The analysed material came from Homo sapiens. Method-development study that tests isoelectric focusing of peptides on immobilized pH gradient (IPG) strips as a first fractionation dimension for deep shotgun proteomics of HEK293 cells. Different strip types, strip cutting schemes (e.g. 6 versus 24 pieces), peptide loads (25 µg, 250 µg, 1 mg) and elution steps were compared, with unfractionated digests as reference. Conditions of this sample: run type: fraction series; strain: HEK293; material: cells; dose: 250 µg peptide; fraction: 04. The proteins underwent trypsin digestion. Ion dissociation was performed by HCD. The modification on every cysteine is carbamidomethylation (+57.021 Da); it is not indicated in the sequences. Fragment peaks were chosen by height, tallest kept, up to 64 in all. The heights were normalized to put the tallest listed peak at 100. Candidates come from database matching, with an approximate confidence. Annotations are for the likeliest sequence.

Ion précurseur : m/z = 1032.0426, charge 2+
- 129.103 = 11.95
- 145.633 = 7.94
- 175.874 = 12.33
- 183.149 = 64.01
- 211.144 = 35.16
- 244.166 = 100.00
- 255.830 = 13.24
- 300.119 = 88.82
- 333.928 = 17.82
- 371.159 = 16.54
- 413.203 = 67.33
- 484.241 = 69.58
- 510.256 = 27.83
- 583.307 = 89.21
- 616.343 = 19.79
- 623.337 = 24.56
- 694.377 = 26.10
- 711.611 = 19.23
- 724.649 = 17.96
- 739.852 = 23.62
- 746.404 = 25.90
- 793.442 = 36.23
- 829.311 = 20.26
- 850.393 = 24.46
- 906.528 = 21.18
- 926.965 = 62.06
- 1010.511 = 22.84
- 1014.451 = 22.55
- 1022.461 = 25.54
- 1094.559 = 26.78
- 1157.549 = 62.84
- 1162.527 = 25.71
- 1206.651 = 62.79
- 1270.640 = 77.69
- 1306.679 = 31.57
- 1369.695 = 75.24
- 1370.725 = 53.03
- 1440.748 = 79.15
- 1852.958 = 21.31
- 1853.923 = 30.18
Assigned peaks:
244.17  y2 +PK
746.40  y8
1010.51  y10 +YT
1157.55  y11 +M(ox)
1270.64  y12 +I
1369.70  y13 +V
1440.75  y14 +A
1852.96  y18
926.97  y18++
211.14  b2 +PL
510.26  b5 +PSD
623.34  b6 +I
694.38  b7 +A
793.44  b8 +V
906.53  b9 +I
129.10  y1-H2O
183.15  a2
300.12  internal-PSD
413.20  internal-LPSD
484.24  internal-PSDIA
583.31  internal-PSDIAV
Sequence: PLPSDIAVIM(ox)YTSGSTGLPK (0.90)
PTMs: oxidation on M10
Mass error: +2.4 ppm
Matched intensity: 70%
Cleavages seen: 9 of 19
Organism: Homo sapiens